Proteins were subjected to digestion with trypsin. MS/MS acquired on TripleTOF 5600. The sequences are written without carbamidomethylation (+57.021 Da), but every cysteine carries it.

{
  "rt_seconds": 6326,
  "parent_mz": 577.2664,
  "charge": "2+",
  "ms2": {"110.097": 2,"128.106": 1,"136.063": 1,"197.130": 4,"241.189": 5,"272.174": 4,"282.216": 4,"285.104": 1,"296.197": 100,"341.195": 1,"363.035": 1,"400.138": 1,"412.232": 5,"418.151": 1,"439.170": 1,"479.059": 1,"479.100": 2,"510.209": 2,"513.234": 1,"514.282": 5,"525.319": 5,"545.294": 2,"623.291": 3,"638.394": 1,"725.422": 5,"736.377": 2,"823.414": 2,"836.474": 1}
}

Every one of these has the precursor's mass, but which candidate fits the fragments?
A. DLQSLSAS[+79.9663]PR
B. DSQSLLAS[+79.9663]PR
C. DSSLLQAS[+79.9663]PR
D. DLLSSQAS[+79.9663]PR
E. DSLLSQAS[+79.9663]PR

Option B.

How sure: 0.99
Marked peaks: y2 272.174 | y3 439.170 | y4 510.209 | y5 623.291 | y6 736.377 | y7 823.414 | b4 418.151 | y3-H3PO4 341.195 | y4-H3PO4 412.232 | y5-H3PO4 525.319 | y6-H3PO4 638.394 | y7-H3PO4 725.422 | b5-H2O 513.234